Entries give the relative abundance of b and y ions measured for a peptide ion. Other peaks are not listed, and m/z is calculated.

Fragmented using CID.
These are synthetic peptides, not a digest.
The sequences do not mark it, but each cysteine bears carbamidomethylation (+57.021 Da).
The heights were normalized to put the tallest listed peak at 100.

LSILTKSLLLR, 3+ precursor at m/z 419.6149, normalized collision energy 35
175.12|1.2 "y1"
201.12|25.5 "b2"
201.15|25.5 "y3 2+"
257.69|1.9 "y4 2+"
288.20|6.1 "y2"
301.21|1.3 "y5 2+"
314.21|3.4 "b3"
328.72|7.6 "b6 2+"
365.25|3.8 "y6 2+"
372.24|1.8 "b7 2+"
401.29|17.0 "y3"
427.29|2.3 "b4"
428.78|2.0 "b8 2+"
472.32|57.0 "y8 2+"
485.32|1.6 "b9 2+"
514.37|4.5 "y4"
528.86|100.0 "y9 2+"
541.86|0.9 "b10 2+"
572.38|83.1 "y10 2+"
601.40|13.7 "y5"
656.43|2.1 "b6"
729.50|0.5 "y6"
743.47|2.4 "b7"
830.55|0.3 "y7"
856.55|0.9 "b8"
943.63|0.1 "y8"
969.63|0.3 "b9"

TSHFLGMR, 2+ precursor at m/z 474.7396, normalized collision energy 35
175.12|3.3 "y1"
189.09|1.2 "b2"
237.11|0.1 "b4 2+"
293.65|0.1 "b5 2+"
306.16|1.0 "y2"
312.17|0.3 "y5 2+"
322.16|0.2 "b6 2+"
326.15|7.0 "b3"
363.18|9.2 "y3"
380.70|100.0 "y6 2+"
424.22|8.1 "y7 2+"
586.30|5.0 "b5"
623.33|26.9 "y5"
643.32|0.8 "b6"
760.39|5.5 "y6"
774.36|1.6 "b7"
847.42|0.2 "y7"

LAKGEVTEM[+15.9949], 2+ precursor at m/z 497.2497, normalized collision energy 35
166.05|52.0 "y1"
185.13|8.5 "b2"
295.10|24.4 "y2"
313.22|7.0 "b3"
350.21|0.6 "b7 2+"
370.24|4.3 "b4"
396.14|65.1 "y3"
414.73|13.4 "b8 2+"
598.36|100.0 "b6"
624.25|1.4 "y5"
681.28|24.8 "y6"
699.40|50.0 "b7"
809.37|33.0 "y7"
828.45|91.9 "b8"
880.41|8.1 "y8"